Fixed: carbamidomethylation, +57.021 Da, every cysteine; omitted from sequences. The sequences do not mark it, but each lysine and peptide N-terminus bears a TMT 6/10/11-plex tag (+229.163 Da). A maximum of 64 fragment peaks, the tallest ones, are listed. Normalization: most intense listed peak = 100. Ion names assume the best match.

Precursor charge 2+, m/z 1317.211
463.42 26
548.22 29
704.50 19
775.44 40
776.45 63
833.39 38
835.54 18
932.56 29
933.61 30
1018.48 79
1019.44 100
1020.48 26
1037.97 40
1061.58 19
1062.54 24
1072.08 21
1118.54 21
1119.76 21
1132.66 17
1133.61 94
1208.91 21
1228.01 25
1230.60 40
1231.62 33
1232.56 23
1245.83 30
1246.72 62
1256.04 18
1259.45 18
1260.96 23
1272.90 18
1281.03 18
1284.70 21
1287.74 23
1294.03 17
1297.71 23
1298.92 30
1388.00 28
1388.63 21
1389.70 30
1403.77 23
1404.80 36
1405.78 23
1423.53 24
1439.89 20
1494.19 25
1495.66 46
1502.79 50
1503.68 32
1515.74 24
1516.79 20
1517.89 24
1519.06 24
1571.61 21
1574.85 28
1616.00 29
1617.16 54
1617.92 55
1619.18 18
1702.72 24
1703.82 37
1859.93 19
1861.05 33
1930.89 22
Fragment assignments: 463.42 y2, 704.50 y4, 775.44 b5, 833.39 y5, 932.56 y6, 1018.48 b7, 1061.58 y7, 1132.66 y8, 1230.60 b9, 1231.62 b9 M+1, 1245.83 y9, 1388.63 b11, 1403.77 y11, 1616.00 y13
Assignment: AMDLDQDVLSALAEVEQLSK [0.99]
Formula: C108[13C]8H195N25[15N]2O39S
Theoretical neutral mass: 2632.4035 Da
Bonds covered: 10 of 19
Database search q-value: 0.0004
Source protein: Laminin subunit beta-1 (LAMB1, P07942)
Location: 1444-1463
Neutral mass: 2632.407 Da
Order not shown by the fragments: A1-D5, Q6-D7, V8-L9, S10-A11, Q17-L18, S19-K20

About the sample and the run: Taxon: Homo sapiens. Cleavage enzyme: trypsin. Instrument: Orbitrap Fusion Lumos; fragmentation: CID. Low-resolution MS/MS; allow 0.5 m/z on fragment masses.